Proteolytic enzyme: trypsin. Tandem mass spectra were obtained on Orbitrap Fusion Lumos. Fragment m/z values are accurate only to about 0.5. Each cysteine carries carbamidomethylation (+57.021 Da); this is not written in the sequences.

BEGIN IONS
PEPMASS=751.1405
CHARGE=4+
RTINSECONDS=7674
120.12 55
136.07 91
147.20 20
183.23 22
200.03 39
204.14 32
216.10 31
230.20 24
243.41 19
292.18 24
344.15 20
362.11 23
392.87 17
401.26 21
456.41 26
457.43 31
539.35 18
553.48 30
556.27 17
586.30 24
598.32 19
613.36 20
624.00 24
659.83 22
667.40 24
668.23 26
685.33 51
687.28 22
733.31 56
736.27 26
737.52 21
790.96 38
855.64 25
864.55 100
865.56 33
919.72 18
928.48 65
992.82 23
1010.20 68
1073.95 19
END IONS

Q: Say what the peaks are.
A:
imm. F	120.12
imm. Y	136.07
y1	147.20
b2	230.20
b3	344.15
y3	362.11
b7^2	392.87
b4	457.43
b5	586.30
y12^2	659.83
b6-H2O	667.40
b6	685.33
y13^2	733.31
y14^2	790.96
b8 or y15-H2O^2	855.64
y15^2	864.55
y16-H2O^2	919.72
y16^2	928.48
y9	992.82
y17^2	1010.20
y18^2	1073.95

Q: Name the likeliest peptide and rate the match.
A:
  TQNLEVVAQYQFDFGLRPAISYVQSK [very high]